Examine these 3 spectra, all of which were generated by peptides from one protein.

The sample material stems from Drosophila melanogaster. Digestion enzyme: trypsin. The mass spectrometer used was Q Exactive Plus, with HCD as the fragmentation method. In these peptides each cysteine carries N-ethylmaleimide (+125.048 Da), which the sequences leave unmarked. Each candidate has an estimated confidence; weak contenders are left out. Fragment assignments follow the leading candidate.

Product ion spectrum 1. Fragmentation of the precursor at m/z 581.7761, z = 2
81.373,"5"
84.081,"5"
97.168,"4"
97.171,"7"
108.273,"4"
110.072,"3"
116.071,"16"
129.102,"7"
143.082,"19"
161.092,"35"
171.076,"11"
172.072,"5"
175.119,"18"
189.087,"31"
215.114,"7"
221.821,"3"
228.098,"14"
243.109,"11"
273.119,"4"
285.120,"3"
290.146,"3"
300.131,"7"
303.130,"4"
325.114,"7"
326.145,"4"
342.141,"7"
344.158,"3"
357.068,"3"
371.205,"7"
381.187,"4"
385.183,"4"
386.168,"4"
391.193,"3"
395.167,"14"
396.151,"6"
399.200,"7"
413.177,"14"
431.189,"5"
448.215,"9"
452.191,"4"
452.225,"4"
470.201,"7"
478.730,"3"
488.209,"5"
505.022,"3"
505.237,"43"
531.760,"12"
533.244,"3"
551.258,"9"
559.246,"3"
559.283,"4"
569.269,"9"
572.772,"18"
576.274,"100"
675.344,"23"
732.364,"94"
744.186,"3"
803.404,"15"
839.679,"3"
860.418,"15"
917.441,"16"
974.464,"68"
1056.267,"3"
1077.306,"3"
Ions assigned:
* 175.119 = y1
* 290.146 = y2
* 391.193 = y3
* 448.215 = y4
* 505.237 = y5
* 576.274 = y6
* 675.344 = y7
* 732.364 = y8
* 803.404 = y9
* 860.418 = y10
* 917.441 = y11
* 974.464 = y12
* 189.087 = b2
* 303.130 = b4
* 431.189 = b6
* 488.209 = b7
* 273.119 = y2-NH3
* 559.246 = y6-NH3
* 478.730 = y12-H2O^2+
* 171.076 = b2-H2O
* 228.098 = b3-H2O
* 285.120 = b4-H2O
* 342.141 = b5-H2O
* 413.177 = b6-H2O
* 470.201 = b7-H2O
* 569.269 = b8-H2O
* 161.092 = a2
* 572.772 = prec-H2O^2+
* 172.072 = internal GGG
* 243.109 = internal GGGA
Suggested sequence: STGGGAGVAGGTDR
Probability: 99%
Next best: none in contention

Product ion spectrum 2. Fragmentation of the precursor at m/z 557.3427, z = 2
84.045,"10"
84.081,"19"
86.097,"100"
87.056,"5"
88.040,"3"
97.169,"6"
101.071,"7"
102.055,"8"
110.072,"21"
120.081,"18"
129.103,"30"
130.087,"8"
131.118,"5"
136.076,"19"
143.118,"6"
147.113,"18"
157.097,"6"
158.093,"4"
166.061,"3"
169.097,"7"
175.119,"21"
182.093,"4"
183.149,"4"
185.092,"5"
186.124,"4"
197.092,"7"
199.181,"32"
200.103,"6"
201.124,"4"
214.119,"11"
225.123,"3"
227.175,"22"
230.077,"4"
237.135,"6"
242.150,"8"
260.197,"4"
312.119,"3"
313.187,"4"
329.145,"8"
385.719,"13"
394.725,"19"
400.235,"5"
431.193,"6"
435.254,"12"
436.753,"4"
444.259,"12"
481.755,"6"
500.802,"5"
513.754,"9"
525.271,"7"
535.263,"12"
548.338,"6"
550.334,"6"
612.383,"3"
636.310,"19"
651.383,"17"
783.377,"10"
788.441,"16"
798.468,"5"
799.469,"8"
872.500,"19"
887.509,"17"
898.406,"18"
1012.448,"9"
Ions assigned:
* 175.119 = y1
* 550.334 = y4
* 651.383 = y5
* 788.441 = y6
* 394.725 = y6^2+
* 887.509 = y7
* 444.259 = y7^2+
* 500.802 = y8^2+
* 227.175 = b2
* 158.093 = y1-NH3
* 385.719 = y6-H2O^2+
* 435.254 = y7-H2O^2+
* 199.181 = a2
* 548.338 = prec-H2O^2+
* 201.124 = internal TV
* 237.135 = internal VH
* 86.097 = L/I immonium
* 110.072 = H immonium
* 136.076 = Y immonium
Suggested sequence: LIVHTVYIR
Probability: 99%
Next best: none in contention

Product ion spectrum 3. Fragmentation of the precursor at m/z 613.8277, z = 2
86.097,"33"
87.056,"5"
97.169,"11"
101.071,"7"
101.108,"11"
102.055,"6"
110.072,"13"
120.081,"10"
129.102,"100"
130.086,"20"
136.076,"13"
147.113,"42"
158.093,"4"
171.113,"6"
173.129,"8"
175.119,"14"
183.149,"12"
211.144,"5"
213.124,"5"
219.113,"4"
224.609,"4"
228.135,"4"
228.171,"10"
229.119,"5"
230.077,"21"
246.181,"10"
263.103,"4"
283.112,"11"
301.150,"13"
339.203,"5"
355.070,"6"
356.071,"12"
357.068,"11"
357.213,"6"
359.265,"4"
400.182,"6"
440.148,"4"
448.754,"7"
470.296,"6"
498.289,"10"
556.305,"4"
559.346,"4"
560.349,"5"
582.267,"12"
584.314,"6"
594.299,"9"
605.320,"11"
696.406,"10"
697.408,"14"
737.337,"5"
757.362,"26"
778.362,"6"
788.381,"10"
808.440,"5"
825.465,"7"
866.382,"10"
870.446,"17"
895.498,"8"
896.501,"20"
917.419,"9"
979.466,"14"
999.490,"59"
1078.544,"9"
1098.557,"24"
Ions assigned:
* 175.119 = y1
* 594.299 = y5
* 757.362 = y6
* 870.446 = y7
* 999.490 = y8
* 1098.557 = y9
* 228.171 = b2
* 357.213 = b3
* 470.296 = b4
* 158.093 = y1-NH3
* 211.144 = b2-NH3
* 339.203 = b3-H2O
* 101.108 = a1
* 605.320 = prec-NH3^2+
* 86.097 = L/I immonium
* 87.056 = N immonium
* 102.055 = E immonium
* 136.076 = Y immonium
Suggested sequence: KVEIYNYAAR
Probability: 99%
Next best: none in contention

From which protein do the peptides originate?
Mediator of RNA polymerase II transcription subunit 14 (MED14, Q9W0P8).